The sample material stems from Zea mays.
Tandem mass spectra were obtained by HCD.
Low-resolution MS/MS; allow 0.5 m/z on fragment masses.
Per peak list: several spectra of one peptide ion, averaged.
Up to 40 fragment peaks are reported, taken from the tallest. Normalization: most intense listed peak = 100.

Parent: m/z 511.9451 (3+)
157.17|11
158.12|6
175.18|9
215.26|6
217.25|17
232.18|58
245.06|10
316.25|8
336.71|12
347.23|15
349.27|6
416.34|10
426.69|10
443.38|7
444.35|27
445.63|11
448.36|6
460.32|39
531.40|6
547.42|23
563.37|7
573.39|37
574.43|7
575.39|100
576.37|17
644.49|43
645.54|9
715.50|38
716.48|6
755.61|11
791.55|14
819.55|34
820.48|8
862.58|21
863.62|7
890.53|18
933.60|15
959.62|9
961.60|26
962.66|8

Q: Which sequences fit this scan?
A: RTSVMPFAAIIDGR [99%]

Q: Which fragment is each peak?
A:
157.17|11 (y1-H2O)
158.12|6 (n/a)
175.18|9 (y1)
215.26|6 (y2-NH3)
217.25|17 (n/a)
232.18|58 (y2)
245.06|10 (n/a)
316.25|8 (n/a)
336.71|12 (b6++)
347.23|15 (y3)
349.27|6 (y7-H2O++)
416.34|10 (a4)
426.69|10 (n/a)
443.38|7 (y4-NH3)
444.35|27 (b4)
445.63|11 (b8++)
448.36|6 (n/a)
460.32|39 (y4)
531.40|6 (n/a)
547.42|23 (a5)
563.37|7 (n/a)
573.39|37 (y5)
574.43|7 (y5 isotope)
575.39|100 (b5)
576.37|17 (b5 isotope)
644.49|43 (y6)
645.54|9 (y6 isotope)
715.50|38 (y7)
716.48|6 (y7 isotope)
755.61|11 (n/a)
791.55|14 (n/a)
819.55|34 (b7)
820.48|8 (b7 isotope)
862.58|21 (y8)
863.62|7 (y8 isotope)
890.53|18 (b8)
933.60|15 (n/a)
959.62|9 (y9)
961.60|26 (b9)
962.66|8 (b9 isotope)

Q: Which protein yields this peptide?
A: 15-cis-zeta-carotene isomerase, chloroplastic (B4FHU1), residues 311 to 324.

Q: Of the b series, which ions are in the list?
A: b4, b5, b6, b7, b8 and b9.

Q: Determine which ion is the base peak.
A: That's b5 at m/z 575.39, in other words the first 5 residues (RTSVM), charge 1+.

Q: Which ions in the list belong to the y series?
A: y1, y2, y3, y4, y5, y6, y7, y8 and y9.